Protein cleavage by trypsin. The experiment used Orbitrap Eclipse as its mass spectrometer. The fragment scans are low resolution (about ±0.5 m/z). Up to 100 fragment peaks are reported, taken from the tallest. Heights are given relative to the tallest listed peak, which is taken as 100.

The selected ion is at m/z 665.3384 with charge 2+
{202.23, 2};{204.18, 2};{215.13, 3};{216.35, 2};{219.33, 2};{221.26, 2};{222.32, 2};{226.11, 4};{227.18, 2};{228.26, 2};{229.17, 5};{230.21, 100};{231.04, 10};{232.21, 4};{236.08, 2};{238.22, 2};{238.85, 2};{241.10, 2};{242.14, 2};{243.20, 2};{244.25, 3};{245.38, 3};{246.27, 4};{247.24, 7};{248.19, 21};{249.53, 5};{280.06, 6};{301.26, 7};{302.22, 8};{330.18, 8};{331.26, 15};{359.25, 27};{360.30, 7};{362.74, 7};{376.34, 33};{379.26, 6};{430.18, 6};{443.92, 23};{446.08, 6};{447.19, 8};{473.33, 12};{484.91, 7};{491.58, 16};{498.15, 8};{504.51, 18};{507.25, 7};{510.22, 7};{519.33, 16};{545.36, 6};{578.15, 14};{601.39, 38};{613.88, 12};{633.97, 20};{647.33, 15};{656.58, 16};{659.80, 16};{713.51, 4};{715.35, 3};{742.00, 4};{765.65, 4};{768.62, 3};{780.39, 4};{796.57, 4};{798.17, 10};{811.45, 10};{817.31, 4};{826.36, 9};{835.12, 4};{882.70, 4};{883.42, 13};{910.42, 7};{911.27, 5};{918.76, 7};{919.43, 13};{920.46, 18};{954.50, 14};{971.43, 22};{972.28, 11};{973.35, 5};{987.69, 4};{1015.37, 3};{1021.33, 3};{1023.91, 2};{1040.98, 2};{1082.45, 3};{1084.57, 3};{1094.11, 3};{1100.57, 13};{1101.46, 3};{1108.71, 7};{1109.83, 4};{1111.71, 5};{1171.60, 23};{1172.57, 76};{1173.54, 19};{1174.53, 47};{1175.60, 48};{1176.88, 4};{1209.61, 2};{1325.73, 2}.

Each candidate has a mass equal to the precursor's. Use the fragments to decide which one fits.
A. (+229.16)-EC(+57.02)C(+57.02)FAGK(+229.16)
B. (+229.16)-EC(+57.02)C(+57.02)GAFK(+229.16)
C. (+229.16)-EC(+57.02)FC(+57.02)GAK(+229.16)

C

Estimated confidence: almost certain, 98%
Annotated peaks: {"y1": 376.34, "y3": 504.51, "y5": 811.45, "y6": 971.43, "b1": 359.25, "b2": 519.33, "b4": 826.36, "b5": 883.42, "b6": 954.50, "y4-NH3": 647.33, "a1": 331.26, "p-H2O++": 656.58, "b1 13C": 360.30, "y6 13C": 972.28}